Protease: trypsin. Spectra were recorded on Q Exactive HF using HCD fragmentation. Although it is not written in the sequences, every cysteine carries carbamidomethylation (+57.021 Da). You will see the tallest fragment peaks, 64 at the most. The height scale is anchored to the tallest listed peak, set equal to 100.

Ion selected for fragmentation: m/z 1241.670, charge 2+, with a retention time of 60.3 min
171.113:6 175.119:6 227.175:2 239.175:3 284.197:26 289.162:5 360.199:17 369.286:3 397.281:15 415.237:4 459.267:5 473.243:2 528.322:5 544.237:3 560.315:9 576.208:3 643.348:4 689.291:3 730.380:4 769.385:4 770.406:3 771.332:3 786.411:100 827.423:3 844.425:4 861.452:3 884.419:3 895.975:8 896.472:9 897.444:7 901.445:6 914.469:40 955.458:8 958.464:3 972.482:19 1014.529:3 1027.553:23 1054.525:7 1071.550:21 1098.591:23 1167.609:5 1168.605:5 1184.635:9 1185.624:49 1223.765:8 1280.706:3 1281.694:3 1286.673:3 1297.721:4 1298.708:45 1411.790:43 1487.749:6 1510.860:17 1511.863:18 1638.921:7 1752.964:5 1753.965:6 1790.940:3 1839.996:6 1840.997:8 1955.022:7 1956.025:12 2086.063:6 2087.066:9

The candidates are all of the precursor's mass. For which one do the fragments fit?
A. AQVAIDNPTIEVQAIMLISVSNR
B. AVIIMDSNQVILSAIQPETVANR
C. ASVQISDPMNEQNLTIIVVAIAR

It is B, AVIIMDSNQVILSAIQPETVANR.

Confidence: very high, 99%
Fragment ions: 175.119 is y1, 289.162 is y2, 360.199 is y3, 459.267 is y4, 560.315 is y5, 786.411 is y7, 914.469 is y8, 1027.553 is y9, 1098.591 is y10, 1185.624 is y11, 1298.708 is y12, 1411.790 is y13, 1510.860 is y14, 1638.921 is y15, 1752.964 is y16, 1839.996 is y17, 1955.022 is y18, 2086.063 is y19, 171.113 is b2, 284.197 is b3, 397.281 is b4, 528.322 is b5, 643.348 is b6, 730.380 is b7, 844.425 is b8, 972.482 is b9, 1071.550 is b10, 1184.635 is b11, 1297.721 is b12, 769.385 is y7-NH3, 897.444 is y8-NH3, 1168.605 is y11-NH3, 955.458 is b9-NH3, 1054.525 is b10-NH3, 1167.609 is b11-NH3, 369.286 is a4, 227.175 is internal II, 473.243 is internal IIMD, 1511.863 is y14 13C, 1753.965 is y16 13C, 1840.997 is y17 13C, 1956.025 is y18 13C, 2087.066 is y19 13C